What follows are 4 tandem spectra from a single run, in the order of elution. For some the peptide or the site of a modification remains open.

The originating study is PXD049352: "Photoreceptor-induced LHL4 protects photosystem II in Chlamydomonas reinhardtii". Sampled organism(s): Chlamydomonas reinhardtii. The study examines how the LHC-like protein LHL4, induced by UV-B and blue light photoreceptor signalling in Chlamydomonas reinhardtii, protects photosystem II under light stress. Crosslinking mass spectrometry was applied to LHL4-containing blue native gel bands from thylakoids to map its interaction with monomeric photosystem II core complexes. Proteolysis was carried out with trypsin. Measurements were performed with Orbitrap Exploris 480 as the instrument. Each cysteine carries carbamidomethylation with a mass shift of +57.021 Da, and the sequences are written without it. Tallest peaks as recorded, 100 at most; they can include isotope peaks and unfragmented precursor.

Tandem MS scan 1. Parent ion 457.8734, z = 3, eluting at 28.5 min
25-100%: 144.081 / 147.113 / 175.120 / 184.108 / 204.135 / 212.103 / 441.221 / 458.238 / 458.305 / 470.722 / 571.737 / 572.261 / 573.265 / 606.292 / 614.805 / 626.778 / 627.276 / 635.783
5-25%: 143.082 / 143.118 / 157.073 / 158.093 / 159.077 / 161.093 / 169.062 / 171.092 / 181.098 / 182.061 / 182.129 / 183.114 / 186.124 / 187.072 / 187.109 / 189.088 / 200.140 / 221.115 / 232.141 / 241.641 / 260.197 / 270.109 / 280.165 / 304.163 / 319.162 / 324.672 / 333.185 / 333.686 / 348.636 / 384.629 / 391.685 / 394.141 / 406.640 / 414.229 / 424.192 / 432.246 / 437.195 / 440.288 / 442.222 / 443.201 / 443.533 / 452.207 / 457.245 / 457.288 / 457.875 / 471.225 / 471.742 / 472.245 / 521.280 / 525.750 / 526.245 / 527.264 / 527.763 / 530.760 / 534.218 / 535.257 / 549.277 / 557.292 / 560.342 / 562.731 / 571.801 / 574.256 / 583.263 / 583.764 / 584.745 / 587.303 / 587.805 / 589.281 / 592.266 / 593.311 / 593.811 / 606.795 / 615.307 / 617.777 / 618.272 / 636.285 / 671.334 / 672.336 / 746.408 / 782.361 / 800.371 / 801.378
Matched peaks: 147.113 is y1; 204.135 is y2; 319.162 is y3; 432.246 is y4; 560.342 is y5; 746.408 is y7; 592.266 is y11^2; 635.783 is y12^2; 424.192 is y12^3; 189.088 is b2; 584.745 is b11^2; 186.124 is y2-H2O; 187.109 is y2-NH3; 583.263 is y11-H2O^2; 626.778 is y12-H2O^2; 161.093 is a2; 457.875 is parent^3; 583.764 is y11-H2O^2 iso1; 627.276 is y12-H2O^2 iso1; 636.285 is y12^2 iso1
Candidate: TSDNAVADKIDGK with a calcium ion in place of two protons (+37.947 Da) (unlocalised) (confidence 0.90)
Organism: Chlamydomonas reinhardtii

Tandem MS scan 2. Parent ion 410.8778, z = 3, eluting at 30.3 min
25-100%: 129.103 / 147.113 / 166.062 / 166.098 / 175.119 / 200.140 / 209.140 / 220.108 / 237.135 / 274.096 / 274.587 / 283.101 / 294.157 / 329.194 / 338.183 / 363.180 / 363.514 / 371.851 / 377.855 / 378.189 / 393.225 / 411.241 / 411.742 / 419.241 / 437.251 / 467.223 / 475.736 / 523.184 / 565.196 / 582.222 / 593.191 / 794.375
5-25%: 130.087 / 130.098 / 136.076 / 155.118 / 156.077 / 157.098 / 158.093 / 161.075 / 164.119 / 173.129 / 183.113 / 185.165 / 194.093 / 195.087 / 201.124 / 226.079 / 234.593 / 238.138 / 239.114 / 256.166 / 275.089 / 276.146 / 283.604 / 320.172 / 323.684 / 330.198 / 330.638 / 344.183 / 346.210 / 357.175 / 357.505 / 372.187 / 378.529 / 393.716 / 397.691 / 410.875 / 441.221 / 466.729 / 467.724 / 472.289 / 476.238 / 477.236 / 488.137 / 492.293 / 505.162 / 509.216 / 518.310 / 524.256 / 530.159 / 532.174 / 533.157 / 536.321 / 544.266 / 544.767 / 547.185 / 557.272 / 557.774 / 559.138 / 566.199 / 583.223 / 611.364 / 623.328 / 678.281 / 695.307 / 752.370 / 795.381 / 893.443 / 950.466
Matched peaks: 175.119 is y1; 329.194 is y3; 234.593 is y4^2; 582.222 is y5; 695.307 is y6; 794.375 is y7; 397.691 is y7^2; 893.443 is y8; 377.855 is y10^3; 237.135 is b2; 338.183 is b3; 437.251 is b4; 536.321 is b5; 158.093 is y1-NH3; 226.079 is y4-NH3^2; 565.196 is y5-NH3; 283.101 is y5-NH3^2; 678.281 is y6-NH3; 557.272 is y10-H2O^2; 320.172 is b3-H2O; 419.241 is b4-H2O; 518.310 is b5-H2O; 209.140 is a2; 410.875 is parent^3; 238.138 is b2 iso1; 283.604 is y5-NH3^2 iso1; 330.198 is y3 iso1; 378.189 is y10^3 iso1; 557.774 is y10-H2O^2 iso1; 566.199 is y5-NH3 iso1; 583.223 is y5 iso1; 795.381 is y7 iso1
Candidate: VHTVVINDPGR + an aluminium ion in place of three protons (+23.958 Da) (site open) (confidence 0.90)
Organism: Chlamydomonas reinhardtii

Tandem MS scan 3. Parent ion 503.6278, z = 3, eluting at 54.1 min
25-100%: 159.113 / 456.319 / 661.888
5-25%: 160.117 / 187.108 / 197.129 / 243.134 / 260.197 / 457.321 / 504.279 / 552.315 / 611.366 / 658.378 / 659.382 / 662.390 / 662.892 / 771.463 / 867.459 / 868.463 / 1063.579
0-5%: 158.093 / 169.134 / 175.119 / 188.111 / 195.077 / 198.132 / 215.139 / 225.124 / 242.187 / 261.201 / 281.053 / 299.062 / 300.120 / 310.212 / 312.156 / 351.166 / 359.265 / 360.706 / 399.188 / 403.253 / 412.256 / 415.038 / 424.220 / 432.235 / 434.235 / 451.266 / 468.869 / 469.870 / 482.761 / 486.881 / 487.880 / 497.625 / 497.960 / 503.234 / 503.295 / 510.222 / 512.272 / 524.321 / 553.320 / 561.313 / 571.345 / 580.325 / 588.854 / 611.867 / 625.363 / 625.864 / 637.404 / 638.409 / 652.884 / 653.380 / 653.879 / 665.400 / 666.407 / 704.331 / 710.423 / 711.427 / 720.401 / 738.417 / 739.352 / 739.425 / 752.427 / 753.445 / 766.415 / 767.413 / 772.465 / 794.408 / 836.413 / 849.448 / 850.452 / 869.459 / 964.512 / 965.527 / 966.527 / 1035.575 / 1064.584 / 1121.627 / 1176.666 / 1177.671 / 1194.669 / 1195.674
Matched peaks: 260.197 is y2; 359.265 is y3; 456.319 is y4; 571.345 is y5; 658.378 is y6; 771.463 is y7; 611.366 is y11^2; 661.888 is y12^2; 187.108 is b2; 738.417 is b7; 242.187 is y2-H2O; 753.445 is y7-H2O; 652.884 is y12-H2O^2; 653.380 is y12-NH3^2; 720.401 is b7-H2O; 360.706 is b7-H2O^2; 159.113 is a2; 710.423 is a7; 497.625 is parent-H2O^3; 169.134 is internal PV-CO; 195.077 is internal PD[Dehydrated]; 197.129 is internal PV; 300.120 is internal SDP; 310.212 is internal PVL; 312.156 is internal DPV; 399.188 is internal SDPV; 451.266 is internal KKPD[Dehydrated]; 510.222 is internal PD[Dehydrated]LSD; 160.117 is a2 iso1; 188.111 is b2 iso1; 198.132 is internal PV iso1; 261.201 is y2 iso1; 457.321 is y4 iso1; 497.960 is parent-H2O^3 iso1; 611.867 is y11^2 iso1; 653.879 is y12-NH3^2 iso1; 659.382 is y6 iso1; 662.390 is y12^2 iso1; 662.892 is y12^2 iso2; 711.427 is a7 iso1; 739.425 is b7 iso1; 772.465 is y7 iso1
Candidate: SVTKKPD[Dehydrated]LSDPVLK (confidence 0.75)

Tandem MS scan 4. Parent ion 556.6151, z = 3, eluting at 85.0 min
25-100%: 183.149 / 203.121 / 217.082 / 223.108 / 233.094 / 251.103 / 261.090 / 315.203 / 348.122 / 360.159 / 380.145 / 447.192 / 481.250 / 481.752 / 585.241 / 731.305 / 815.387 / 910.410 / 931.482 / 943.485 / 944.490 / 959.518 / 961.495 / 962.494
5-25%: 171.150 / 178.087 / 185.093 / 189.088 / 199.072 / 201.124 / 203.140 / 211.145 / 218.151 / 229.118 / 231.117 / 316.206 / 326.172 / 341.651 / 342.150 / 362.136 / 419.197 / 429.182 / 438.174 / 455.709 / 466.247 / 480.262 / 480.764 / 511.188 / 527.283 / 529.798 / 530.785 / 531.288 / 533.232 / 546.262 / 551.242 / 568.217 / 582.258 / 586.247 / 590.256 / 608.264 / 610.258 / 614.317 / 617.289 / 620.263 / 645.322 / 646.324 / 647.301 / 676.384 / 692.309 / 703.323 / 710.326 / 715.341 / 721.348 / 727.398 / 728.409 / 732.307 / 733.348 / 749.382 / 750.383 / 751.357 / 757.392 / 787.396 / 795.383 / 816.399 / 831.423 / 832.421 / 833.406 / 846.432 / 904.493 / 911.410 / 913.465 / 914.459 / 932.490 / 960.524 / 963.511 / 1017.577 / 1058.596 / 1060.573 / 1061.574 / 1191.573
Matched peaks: nothing assigned
Candidate: unknown